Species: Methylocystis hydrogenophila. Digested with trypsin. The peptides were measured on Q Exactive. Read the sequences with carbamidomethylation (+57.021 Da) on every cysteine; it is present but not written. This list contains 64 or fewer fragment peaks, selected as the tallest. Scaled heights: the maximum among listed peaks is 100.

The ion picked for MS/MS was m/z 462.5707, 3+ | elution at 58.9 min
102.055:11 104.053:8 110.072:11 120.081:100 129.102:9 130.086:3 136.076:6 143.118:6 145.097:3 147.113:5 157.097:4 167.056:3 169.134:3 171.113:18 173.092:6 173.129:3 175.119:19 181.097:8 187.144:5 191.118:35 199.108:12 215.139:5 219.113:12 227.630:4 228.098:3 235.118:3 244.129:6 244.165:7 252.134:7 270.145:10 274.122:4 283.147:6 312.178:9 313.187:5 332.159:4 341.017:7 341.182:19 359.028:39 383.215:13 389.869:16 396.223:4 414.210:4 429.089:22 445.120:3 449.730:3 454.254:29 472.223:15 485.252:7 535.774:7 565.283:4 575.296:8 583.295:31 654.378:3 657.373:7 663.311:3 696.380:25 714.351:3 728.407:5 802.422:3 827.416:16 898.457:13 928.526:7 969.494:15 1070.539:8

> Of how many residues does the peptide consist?
A total of 13 residues.

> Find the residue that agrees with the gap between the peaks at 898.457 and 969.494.
The residue matching the gap of 71.037 is alanine (A), residue mass 71.037.

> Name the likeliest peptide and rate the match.
- FAPTAAMLEAAHR | 99%

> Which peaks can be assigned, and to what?
imm(E) 102.055; imm(M) 104.053; imm(H) 110.072; imm(F) 120.081; int(TA-CO) 145.097; int(PT-CO) 171.113; int(TA) 173.092; y1 175.119; int(PT-H2O) 181.097; a2 191.118; int(PT) 199.108; b2 219.113; y4++ 227.630; int(TAA) 244.129; int(APT-H2O) 252.134; int(APT) 270.145; int(AAM) 274.122; y5-H2O++ 283.147; y2 312.178; int(APTA) 341.182; y3 383.215; y11+++ 389.869; y7++ 414.210; y8++ 449.730; y4 454.254; int(PTAAM) 472.223; y9++ 485.252; y10++ 535.774; y5-H2O 565.283; y11-H2O++ 575.296; y5 583.295; y6 696.380; y7 827.416; y8 898.457; y9 969.494; y10 1070.539